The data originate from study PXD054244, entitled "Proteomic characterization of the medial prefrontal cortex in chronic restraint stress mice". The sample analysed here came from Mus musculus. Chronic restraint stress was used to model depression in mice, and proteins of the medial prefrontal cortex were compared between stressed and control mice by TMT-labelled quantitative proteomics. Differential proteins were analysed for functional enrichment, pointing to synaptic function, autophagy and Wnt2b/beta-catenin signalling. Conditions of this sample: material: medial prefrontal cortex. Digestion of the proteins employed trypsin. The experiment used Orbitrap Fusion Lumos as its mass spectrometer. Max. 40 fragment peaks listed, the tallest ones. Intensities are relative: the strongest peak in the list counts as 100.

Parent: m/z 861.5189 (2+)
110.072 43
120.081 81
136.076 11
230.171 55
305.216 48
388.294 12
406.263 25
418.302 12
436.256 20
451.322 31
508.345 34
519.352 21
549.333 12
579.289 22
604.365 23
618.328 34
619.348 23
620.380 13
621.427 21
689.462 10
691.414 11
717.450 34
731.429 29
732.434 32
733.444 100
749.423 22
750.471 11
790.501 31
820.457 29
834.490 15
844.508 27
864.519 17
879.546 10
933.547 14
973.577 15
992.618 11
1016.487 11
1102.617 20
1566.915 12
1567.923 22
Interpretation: (tmtpro)-GARTGPQELGK(tmtpro)
ID confidence: 0.99
Runners-up: n/a
Modifications: a TMTpro tag on the N-terminus and a TMTpro tag on K11 | Share of listed intensity explained: 27% | Cleavages seen: 5 of 10 | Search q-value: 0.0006 | Source protein: DNA repair protein XRCC1 (Xrcc1, Q60596) | Position in protein: 308-318 | Organism: Mus musculus | Neutral mass: 1721.023 Da | Order not fixed by the main ion series: G1-P6
Annotation: 451.322 y1; 508.345 y2; 621.427 y3; 750.471 y4; 844.508 b6; 733.444 y4-17; 305.216 whole tag